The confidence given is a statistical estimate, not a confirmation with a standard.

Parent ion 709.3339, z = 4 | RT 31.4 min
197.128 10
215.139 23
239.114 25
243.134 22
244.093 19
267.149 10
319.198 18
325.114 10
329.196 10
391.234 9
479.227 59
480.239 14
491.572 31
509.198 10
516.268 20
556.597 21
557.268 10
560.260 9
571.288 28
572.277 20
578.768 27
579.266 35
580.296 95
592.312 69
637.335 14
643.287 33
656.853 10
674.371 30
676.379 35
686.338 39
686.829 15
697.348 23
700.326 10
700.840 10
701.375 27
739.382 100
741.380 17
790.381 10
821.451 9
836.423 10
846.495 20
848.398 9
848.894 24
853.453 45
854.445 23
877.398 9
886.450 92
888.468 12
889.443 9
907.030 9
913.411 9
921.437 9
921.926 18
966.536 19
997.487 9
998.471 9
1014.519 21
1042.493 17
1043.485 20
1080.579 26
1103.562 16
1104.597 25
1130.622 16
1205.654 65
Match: [Carbamyl]-HTGPGILSMANAGPNTNGSQFFIC[Carbamidomethyl]TAK [low]
Peaks accounted for:
197.128 10 none
215.139 23 none
239.114 25 none
243.134 22 none
244.093 19 none
267.149 10 none
319.198 18 y3
325.114 10 none
329.196 10 none
391.234 9 none
479.227 59 y4
480.239 14 none
491.572 31 none
509.198 10 none
516.268 20 none
556.597 21 none
557.268 10 none
560.260 9 none
571.288 28 none
572.277 20 none
578.768 27 none
579.266 35 none
580.296 95 none
592.312 69 y5
637.335 14 none
643.287 33 none
656.853 10 none
674.371 30 none
676.379 35 none
686.338 39 none
686.829 15 none
697.348 23 none
700.326 10 none
700.840 10 none
701.375 27 b7-H2O
739.382 100 y6
741.380 17 none
790.381 10 none
821.451 9 none
836.423 10 none
846.495 20 none
848.398 9 y16-NH3++
848.894 24 none
853.453 45 none
854.445 23 none
877.398 9 none
886.450 92 y7
888.468 12 none
889.443 9 none
907.030 9 none
913.411 9 none
921.437 9 none
921.926 18 none
966.536 19 none
997.487 9 y8-NH3
998.471 9 none
1014.519 21 y8
1042.493 17 none
1043.485 20 none
1080.579 26 none
1103.562 16 none
1104.597 25 none
1130.622 16 none
1205.654 65 none

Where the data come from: Species sampled: Homo sapiens. Sample details: run type: fraction series; strain: MHCC97H; material: cells; health: hepatocellular carcinoma; method: Q Exactive, data-dependent LC-MS/MS; fraction: fraction 11. Fragmentation by HCD.